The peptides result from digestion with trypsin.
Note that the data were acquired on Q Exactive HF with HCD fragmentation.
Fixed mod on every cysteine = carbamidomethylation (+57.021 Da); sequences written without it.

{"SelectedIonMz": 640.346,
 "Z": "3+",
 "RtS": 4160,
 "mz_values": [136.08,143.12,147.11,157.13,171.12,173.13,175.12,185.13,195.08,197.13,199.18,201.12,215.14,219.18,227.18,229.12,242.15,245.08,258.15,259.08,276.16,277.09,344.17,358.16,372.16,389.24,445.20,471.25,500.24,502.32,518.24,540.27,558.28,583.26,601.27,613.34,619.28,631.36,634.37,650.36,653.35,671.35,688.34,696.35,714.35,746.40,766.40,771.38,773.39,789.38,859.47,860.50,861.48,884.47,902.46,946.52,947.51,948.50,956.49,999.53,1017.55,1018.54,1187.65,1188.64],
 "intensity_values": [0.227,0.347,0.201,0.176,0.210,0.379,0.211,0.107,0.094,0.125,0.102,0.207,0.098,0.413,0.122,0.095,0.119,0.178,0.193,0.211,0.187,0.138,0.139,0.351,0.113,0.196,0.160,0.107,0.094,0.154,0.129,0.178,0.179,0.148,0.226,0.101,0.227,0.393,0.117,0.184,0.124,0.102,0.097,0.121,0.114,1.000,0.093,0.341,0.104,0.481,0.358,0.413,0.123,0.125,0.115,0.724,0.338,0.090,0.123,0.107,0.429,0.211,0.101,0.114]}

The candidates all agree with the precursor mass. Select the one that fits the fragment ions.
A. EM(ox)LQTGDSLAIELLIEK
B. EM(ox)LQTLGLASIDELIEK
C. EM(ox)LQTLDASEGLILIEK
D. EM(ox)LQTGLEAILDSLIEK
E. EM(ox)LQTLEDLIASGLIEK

B
Matched b and y ions: 6 for A, 14 for B, 7 for C, 7 for D and 7 for E.

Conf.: high
Matched peaks: int. LG-CO = 143.12 | y1 = 147.11 | int. LA-CO = 157.13 | int. LG = 171.12 | int. SI-CO = 173.13 | int. LA = 185.13 | int. TL-H2O = 197.13 | int. LI-CO = 199.18 | int. SI = 201.12 | int. TL = 215.14 | int. LI = 227.18 | int. LQ = 242.15 | int. DE = 245.08 | y2-H2O = 258.15 | b2-H2O = 259.08 | y2 = 276.16 | b2 = 277.09 | int. IDE = 358.16 | b3-H2O = 372.16 | y3 = 389.24 | y4 = 502.32 | b5-H2O = 601.27 | b5 = 619.28 | y5 = 631.36 | b6-H2O = 714.35 | y6 = 746.40 | b7-H2O = 771.38 | b7 = 789.38 | y7 = 859.47 | b8-H2O = 884.47 | b8 = 902.46 | y8 = 946.52 | b9-NH3 = 956.49 | y9-H2O = 999.53 | y9 = 1017.55 | y11 = 1187.65 | y11 13C = 1188.64